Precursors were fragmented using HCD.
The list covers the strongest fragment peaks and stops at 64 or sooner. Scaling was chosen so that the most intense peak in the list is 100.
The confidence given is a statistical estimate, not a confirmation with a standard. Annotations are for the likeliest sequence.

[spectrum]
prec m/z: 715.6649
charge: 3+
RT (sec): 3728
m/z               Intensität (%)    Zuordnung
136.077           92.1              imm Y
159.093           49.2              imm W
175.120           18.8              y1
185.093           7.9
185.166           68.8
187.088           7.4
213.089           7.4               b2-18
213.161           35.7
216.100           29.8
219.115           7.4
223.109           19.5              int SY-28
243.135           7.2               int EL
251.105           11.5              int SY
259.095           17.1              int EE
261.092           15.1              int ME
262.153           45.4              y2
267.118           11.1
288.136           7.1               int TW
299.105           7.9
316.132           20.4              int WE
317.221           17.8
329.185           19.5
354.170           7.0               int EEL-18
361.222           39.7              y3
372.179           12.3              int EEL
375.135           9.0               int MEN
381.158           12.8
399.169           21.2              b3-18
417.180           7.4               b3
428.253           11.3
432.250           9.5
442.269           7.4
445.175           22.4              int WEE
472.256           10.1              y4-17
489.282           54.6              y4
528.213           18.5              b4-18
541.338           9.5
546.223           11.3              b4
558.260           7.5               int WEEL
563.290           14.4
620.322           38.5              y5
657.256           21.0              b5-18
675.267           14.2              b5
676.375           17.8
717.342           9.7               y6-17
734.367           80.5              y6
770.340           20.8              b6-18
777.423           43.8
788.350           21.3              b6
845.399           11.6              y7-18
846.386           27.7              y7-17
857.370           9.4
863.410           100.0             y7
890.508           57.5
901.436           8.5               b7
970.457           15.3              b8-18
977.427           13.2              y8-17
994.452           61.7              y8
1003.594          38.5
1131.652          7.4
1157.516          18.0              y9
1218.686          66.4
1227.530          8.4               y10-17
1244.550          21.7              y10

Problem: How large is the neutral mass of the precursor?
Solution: 2143.973 Da = 3 × (m/z − 1.00728).

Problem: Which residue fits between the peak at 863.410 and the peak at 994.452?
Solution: Gap: 131.042 | Match: methionine (M) | Residue mass: 131.040

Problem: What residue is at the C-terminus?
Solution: Residue: arginine (R).

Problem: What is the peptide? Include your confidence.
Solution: ETWEELLSYMENMQVSR (secure, 99%)

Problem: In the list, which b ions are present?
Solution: b3, b4, b5, b6 and b7.

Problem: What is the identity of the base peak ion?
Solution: The annotation at m/z 863.410 is y7, which stands for the last 7 residues (ENMQVSR), charge 1+.